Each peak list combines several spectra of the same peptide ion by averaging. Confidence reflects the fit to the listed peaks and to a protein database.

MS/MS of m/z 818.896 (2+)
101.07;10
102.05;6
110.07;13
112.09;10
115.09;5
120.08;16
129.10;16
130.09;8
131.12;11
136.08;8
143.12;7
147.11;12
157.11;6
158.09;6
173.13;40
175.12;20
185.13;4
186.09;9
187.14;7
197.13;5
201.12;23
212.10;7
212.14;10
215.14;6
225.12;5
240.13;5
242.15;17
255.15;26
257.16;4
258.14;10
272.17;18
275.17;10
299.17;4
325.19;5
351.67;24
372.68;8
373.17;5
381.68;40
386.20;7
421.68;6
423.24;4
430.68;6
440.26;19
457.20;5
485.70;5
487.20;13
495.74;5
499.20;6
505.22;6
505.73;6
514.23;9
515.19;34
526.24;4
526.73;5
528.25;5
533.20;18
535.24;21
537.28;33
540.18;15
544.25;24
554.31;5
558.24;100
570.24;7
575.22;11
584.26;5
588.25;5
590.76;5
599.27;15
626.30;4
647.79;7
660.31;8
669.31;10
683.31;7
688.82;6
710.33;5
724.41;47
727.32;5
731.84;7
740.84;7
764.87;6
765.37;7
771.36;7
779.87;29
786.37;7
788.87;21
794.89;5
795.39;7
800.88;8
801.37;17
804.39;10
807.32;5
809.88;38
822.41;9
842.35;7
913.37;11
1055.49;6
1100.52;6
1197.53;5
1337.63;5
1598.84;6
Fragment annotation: 724.41: y7 | 173.13: a2 | 809.88: precursor-H2O 2+ | 537.28: y5-NH3 | 255.15: y2-NH3 | 544.25: y10-NH3 2+ | 201.12: b2 | 175.12: y1 | 440.26: y4 | 272.17: y2 | 120.08: imm(F) | 913.37: b8 | 258.14: b3 | 112.09: imm(R-NH3) | 101.07: imm(Q) | 386.20: b4 | 430.68: y8-NH3 2+ | 158.09: y1-NH3 | 157.11: y1-H2O | 1197.53: b11 | 710.33: y13-NH3 2+ | 325.19: int. INP | 554.31: y5 | 240.13: b3-H2O | 495.74: y9 2+ | 423.24: y4-NH3 | 626.30: y11 2+ | 299.17: int. LGQ
Candidate: SLGQFNLDGINPAPR plus a potassium ion in place of a proton (+37.956 Da), site not determined
ID confidence: high

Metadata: Sample: Escherichia coli. Fragmentation mode: HCD.